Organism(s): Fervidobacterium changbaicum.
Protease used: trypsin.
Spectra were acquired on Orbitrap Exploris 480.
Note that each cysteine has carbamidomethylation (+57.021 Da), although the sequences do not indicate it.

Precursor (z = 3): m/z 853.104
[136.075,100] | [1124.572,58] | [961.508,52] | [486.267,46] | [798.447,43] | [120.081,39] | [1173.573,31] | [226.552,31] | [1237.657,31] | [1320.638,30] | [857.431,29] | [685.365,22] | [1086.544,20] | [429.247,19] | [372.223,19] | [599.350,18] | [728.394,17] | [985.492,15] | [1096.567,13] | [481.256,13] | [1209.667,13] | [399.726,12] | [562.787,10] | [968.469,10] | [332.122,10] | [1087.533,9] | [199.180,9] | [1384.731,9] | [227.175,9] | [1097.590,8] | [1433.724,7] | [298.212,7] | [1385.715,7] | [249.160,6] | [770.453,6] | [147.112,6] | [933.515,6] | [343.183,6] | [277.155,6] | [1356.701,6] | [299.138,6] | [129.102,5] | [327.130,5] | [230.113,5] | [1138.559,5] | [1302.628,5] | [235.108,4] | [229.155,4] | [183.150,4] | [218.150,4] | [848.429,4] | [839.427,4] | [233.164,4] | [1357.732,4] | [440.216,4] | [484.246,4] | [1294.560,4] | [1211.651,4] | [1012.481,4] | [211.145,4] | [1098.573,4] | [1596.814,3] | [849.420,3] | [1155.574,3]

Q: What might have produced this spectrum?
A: IRTDAQIYYIFSTQEEIGGPGAK
Probability: 0.99

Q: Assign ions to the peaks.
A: 120.081: imm. F | 129.102: y1-H2O | 136.075: imm. Y | 147.112: y1 | 218.150: y2 | 230.113: int. TQ | 235.108: int. FS | 249.160: int. IY-CO | 277.155: int. IY | 343.183: b6^2 | 372.223: y4 | 399.726: b7^2 | 429.247: y5 | 440.216: int. IYY | 481.256: b8^2 | 484.246: y10-H2O^2 | 486.267: b4 | 562.787: b9^2 | 599.350: y7 | 685.365: b6 | 728.394: y8 | 770.453: a7 | 798.447: b7 | 839.427: y9-H2O | 857.431: y9 | 933.515: a8 | 961.508: b8 | 968.469: y10-NH3 | 985.492: y10 | 1086.544: y11 | 1124.572: b9 | 1155.574: y12-H2O | 1173.573: y12 | 1209.667: a10 | 1237.657: b10 | 1302.628: y13-H2O | 1320.638: y13 | 1384.731: b11 | 1433.724: y14

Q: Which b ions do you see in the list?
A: b4, b6, b7, b8, b9, b10 and b11.